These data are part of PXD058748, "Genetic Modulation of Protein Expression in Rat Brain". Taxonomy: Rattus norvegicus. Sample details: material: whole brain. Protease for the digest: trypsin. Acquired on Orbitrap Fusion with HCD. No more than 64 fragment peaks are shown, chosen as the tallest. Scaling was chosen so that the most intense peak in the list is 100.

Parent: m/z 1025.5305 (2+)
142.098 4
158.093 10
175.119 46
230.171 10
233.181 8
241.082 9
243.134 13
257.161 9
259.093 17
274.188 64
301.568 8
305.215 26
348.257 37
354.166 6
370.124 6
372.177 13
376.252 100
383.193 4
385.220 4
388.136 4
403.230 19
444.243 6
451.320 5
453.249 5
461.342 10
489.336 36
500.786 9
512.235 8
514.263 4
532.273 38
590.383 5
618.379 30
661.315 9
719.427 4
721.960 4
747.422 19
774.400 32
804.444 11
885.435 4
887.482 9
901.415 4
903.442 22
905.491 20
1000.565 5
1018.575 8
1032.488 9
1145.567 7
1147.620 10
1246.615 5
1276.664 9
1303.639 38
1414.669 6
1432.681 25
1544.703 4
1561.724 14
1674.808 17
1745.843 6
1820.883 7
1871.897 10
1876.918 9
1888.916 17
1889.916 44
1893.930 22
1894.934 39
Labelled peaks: y1-NH3 at 158.093 | y1 at 175.119 | internal EE-H2O at 241.082 | internal IE at 243.134 | y2-NH3 at 257.161 | internal EE at 259.093 | y2 at 274.188 | whole tag at 305.215 | a1 at 348.257 | internal IEE-H2O at 354.166 | internal EEE-H2O at 370.124 | internal IEE at 372.177 | b1 at 376.252 | y3-H2O at 385.220 | internal EEE at 388.136 | y3 at 403.230 | a2 at 461.342 | b2 at 489.336 | y4-H2O at 514.263 | y4 at 532.273 | a3 at 590.383 | b3 at 618.379 | y5 at 661.315 | a4 at 719.427 | b4 at 747.422 | y6 at 774.400 | b5 at 804.444 | y7-H2O at 885.435 | b6-H2O at 887.482 | y7 at 903.442 | b6 at 905.491 | b7-H2O at 1000.565 | b7 at 1018.575 | y8 at 1032.488 | y9 at 1145.567 | b8 at 1147.620 | y10 at 1246.615 | b9 at 1276.664 | y11 at 1303.639 | y12-H2O at 1414.669 | y12 at 1432.681 | y13-NH3 at 1544.703 | y13 at 1561.724 | y14 at 1674.808
Rank 1: (+304.21)-AIEEGTLEEIEEEVR (confidence 99%)
Elemental formula: C81[13C]7H145N19[15N]2O34; Precursor mass error: +1.3 ppm; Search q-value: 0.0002; Stretches of unproven order: none